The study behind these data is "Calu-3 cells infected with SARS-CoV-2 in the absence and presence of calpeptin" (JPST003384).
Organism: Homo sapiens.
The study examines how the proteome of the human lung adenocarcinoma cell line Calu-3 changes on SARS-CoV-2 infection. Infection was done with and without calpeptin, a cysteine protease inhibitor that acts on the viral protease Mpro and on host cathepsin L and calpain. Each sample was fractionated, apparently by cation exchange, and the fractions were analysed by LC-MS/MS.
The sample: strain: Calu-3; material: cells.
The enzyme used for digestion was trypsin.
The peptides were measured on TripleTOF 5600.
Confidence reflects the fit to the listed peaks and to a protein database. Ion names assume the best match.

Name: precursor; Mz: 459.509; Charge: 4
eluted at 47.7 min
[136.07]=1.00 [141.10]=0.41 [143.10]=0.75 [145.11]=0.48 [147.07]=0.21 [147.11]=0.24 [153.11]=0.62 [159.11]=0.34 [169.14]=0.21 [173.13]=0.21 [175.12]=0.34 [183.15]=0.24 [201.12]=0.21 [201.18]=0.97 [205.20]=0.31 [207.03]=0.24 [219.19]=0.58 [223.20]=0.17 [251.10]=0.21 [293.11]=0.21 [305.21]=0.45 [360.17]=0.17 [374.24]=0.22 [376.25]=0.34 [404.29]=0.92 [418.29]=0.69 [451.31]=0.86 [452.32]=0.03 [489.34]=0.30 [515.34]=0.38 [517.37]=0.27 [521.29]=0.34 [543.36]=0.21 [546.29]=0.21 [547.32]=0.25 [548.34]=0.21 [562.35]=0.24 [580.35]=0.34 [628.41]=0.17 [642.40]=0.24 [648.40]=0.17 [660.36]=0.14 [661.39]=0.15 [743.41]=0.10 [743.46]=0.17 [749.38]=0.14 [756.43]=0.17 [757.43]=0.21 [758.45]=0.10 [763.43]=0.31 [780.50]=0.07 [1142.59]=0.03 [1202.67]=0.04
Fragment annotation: 451.31 = y1 +K(+304.21), 580.35 = y2 +E, 404.29 = b1 +(+304.21)-V, 517.37 = b2 +I, 648.40 = b3 +M, 763.43 = b4 +D, 1142.59 = b7 +YES, 562.35 = y2-H2O, 136.07 = Imm-Y, 305.21 = whole tag
Leading candidate: (+304.21)-VIMDYESLEK(+304.21)
Confidence: secure
Runners-up: nothing close
PTMs: an iTRAQ 8-plex tag on the N-terminus and an iTRAQ 8-plex tag on K10 | Molecular formula: C68[13C]14H135N17[15N]2O25S | Theoretical neutral mass: 1834.0008 Da | Source protein: Purine nucleoside phosphorylase (PNP, P00491) | Species: Homo sapiens